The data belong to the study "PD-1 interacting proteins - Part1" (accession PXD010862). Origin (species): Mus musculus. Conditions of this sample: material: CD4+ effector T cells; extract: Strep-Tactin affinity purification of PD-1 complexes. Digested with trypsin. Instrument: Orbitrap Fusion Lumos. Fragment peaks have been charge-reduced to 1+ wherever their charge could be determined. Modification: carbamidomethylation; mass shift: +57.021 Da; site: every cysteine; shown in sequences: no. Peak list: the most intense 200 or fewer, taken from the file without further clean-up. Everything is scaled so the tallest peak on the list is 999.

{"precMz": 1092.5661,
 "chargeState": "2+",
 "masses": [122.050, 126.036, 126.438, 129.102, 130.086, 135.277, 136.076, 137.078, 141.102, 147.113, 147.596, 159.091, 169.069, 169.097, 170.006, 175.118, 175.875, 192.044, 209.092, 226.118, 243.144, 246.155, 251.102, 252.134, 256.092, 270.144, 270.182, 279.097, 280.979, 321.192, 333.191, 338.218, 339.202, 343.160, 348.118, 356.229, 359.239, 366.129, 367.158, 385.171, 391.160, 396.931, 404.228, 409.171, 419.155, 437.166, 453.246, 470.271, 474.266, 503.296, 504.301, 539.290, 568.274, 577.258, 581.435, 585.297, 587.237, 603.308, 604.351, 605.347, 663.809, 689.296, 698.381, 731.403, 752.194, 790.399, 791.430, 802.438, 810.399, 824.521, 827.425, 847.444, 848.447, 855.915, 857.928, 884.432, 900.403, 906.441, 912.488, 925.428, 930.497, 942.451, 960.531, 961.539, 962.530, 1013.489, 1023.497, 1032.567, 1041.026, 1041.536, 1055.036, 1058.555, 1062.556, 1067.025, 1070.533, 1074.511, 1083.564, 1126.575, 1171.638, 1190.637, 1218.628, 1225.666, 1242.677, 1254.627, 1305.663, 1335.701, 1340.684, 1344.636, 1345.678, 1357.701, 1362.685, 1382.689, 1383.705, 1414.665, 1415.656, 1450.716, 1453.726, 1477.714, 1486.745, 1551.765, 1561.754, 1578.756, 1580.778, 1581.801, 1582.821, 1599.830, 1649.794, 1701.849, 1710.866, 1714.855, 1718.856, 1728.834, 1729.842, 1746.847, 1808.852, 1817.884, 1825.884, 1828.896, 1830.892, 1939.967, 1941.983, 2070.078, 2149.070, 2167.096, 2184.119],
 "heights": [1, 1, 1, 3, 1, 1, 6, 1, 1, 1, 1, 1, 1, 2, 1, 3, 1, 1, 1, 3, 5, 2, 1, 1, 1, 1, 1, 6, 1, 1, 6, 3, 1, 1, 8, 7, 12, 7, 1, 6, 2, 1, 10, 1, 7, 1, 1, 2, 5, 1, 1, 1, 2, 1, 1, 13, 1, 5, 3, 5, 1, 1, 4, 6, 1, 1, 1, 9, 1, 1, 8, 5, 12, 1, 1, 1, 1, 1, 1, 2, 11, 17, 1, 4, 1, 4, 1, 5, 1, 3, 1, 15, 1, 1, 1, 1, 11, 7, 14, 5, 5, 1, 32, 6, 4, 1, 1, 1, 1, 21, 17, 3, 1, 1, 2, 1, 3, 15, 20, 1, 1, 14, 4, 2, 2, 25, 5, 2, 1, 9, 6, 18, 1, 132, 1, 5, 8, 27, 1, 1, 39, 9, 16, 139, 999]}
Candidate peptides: {"NKLNDLEDALQQAKEDLAR": "99%"}
Mods: none | Cleavages seen: 18 of 18 | From protein: Keratin, type II cytoskeletal 1 (KRT1, P04264) | Residues: 442-460 | Species: Homo sapiens | Neutral mass: 2183.118 Da | Residues the ladder does not order: none
Peak assignments: 175.118: y1 | 226.118: b2-NH3 | 243.144: b2 | 246.155: y2 | 338.218: b3-H2O | 339.202: b3-NH3 | 356.229: b3 | 359.239: y3 | 453.246: b4-NH3 | 470.271: b4 | 474.266: y4 | 568.274: b5-NH3 | 585.297: b5 | 603.308: y5 | 698.381: b6 | 731.403: y6 | 802.438: y7 | 810.399: b7-NH3 | 827.425: b7 | 857.928: y15 2+ | 906.441: y16-NH3 2+ | 912.488: y8-H2O | 925.428: b8-NH3 | 930.497: y8 | 942.451: b8 | 1013.489: b9 | 1041.536: y9-NH3 | 1058.555: y9 | 1083.564: p-H2O 2+ | 1126.575: b10 | 1171.638: y10 | 1242.677: y11 | 1254.627: b11 | 1340.684: y12-NH3 | 1357.701: y12 | 1382.689: b12 | 1453.726: b13 | 1486.745: y13 | 1599.830: y14 | 1710.866: b15 | 1714.855: y15 | 1808.852: b16-NH3 | 1825.884: b16 | 1828.896: y16 | 1941.983: y17 | 2070.078: y18 | 2184.119: p